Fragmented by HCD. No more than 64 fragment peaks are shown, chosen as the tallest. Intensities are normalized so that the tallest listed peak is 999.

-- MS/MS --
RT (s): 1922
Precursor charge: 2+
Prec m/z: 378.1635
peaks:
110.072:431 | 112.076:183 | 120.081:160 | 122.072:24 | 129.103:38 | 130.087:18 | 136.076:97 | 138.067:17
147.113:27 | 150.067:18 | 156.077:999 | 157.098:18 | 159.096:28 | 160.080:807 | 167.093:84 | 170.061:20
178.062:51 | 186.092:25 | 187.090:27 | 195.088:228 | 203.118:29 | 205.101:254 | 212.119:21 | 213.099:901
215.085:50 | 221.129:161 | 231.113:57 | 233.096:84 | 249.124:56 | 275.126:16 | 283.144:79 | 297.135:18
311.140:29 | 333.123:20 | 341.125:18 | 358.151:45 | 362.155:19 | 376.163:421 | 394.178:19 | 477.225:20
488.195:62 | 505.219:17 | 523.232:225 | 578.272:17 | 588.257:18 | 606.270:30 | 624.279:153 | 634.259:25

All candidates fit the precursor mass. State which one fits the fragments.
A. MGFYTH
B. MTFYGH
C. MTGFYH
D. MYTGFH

Candidate B. b and y ion matches: 2 for A, 6 for B, 4 for C and 3 for D.

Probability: 99%
Assigned peaks: 156.077 is y1, 213.099 is y2, 110.072 is imm. H, 376.163 is y3, 205.101 is a2, 195.088 is y2-H2O, 523.232 is y4, 221.129 is int. TF-CO, 120.081 is imm. F, 624.279 is y5, 136.076 is imm. Y, 233.096 is b2, 283.144 is int. FY-CO, 231.113 is int. TF-H2O, 249.124 is int. TF, 215.085 is b2-H2O, 358.151 is y3-H2O, 606.270 is y5-H2O, 311.140 is int. FY, 362.155 is b3-H2O, 138.067 is y1-H2O, 505.219 is y4-H2O